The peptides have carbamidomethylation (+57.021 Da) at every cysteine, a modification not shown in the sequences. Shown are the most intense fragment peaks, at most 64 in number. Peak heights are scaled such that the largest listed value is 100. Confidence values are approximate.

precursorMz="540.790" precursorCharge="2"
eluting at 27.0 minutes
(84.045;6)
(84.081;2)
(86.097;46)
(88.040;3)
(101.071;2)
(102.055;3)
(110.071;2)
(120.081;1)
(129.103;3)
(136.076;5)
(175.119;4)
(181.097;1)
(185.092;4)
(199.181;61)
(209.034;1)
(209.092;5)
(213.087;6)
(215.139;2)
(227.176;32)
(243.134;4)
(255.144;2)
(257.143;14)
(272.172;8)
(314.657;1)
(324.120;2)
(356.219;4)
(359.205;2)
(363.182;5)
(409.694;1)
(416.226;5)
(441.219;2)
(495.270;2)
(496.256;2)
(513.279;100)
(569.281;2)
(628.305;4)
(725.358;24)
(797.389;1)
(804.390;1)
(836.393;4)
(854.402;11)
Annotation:
84.045 immonium E-H2O
86.097 immonium L/I
88.040 immonium D
102.055 immonium E
175.119 y1
185.092 int. SP
199.181 a2
213.087 int. PD
215.139 int. IE-CO
227.176 b2
243.134 int. IE
255.144 y2-NH3
257.143 y5++
272.172 y2
314.657 y6++
356.219 b3
359.205 y3
363.182 y7++
416.226 y4
495.270 y5-H2O
496.256 y5-NH3
513.279 y5
628.305 y6
725.358 y7
836.393 y8-H2O
854.402 y8
Top hit: LIEPDPGSPR (99%)
Modifications: none; Backbone bonds with an ion: 8 of 9; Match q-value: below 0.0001; Neutral mass: 1079.565 Da; Order not fixed by the main ion series: none

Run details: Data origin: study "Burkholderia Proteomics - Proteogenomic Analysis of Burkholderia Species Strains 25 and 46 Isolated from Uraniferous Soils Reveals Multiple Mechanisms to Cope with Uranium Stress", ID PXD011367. The sample was sourced from Burkholderia sp. H5.7(2011). Experimental condition: strain: SRS-46; genome: SAMN08567954; material: cells; treatment: untreated (no uranium); dose: 0 µM uranium; time: 1 day; medium: 4 M medium with 0.04% yeast extract. The proteins underwent trypsin digestion. Data were collected on Q Exactive.